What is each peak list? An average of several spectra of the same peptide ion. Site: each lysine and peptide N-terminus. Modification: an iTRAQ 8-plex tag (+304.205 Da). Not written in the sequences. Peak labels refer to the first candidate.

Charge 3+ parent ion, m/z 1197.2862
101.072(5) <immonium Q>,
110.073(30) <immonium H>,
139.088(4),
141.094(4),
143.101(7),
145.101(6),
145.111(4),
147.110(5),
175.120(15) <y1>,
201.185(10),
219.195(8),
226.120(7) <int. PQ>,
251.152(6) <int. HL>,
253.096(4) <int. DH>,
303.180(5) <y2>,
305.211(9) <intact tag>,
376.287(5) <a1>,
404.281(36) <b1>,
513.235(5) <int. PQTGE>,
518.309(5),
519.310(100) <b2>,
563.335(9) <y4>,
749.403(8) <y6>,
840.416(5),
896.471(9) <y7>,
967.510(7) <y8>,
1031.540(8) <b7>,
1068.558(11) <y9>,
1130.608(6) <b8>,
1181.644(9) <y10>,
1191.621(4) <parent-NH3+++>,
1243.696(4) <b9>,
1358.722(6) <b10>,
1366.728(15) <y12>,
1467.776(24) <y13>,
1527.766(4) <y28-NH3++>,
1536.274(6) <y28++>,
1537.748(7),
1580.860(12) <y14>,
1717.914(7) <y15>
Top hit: VDPQTGEVIDQGTLDHLTGQLTAFGEFIQR - 0.99
Molecular formula: C151[13C]7H249N42[15N]O52; Protein match: Quinone reductase (chrR, P0AGE6)

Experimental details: This sample is of Escherichia coli origin. Precursor fragmentation: HCD.